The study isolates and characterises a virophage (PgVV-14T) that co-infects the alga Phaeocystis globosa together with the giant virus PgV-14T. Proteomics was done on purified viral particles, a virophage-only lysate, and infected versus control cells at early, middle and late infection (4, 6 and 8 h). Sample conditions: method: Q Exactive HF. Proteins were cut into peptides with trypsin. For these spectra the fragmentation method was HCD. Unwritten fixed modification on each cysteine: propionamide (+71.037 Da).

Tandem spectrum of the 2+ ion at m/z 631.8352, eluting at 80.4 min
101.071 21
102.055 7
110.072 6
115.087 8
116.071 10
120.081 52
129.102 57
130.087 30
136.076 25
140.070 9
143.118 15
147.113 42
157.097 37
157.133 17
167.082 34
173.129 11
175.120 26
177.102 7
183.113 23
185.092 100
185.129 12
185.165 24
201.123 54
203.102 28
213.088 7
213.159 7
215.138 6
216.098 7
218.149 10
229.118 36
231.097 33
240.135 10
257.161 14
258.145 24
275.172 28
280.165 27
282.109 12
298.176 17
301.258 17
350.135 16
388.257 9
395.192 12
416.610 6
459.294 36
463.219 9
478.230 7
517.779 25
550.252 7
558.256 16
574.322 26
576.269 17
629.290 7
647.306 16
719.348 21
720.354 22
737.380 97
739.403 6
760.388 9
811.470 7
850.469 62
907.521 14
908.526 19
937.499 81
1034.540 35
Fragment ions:
* 147.11 = y1
* 275.17 = y2
* 388.26 = y3
* 459.29 = y4
* 574.32 = y5
* 737.38 = y6
* 850.47 = y7
* 937.50 = y8
* 1034.54 = y9
* 517.78 = y9 2+
* 229.12 = b2
* 129.10 = y1-H2O
* 130.09 = y1-NH3
* 257.16 = y2-H2O
* 258.15 = y2-NH3
* 720.35 = y6-NH3
* 395.19 = b4-H2O
* 201.12 = a2
* 298.18 = a3
* 157.10 = PS-CO internal
* 157.13 = AI-CO internal
* 167.08 = PS-H2O internal
* 185.09 = PS internal
* 185.13 = AI internal
* 213.09 = DP internal
* 350.14 = YDA internal
* 463.22 = IYDA internal
* 576.27 = PSIYD internal
* 647.31 = PSIYDA internal
* 101.07 = Q immonium
* 136.08 = Y immonium
Likeliest peptide: LDPSIYDAIQK
Reliability: high
Modified residues: none
Formula: C57H91N13O19
Calculated mass: 1261.6554 Da
Matched intensity: 68%
Measured neutral mass: 1261.656 Da
Stretches of unproven order: L1-D2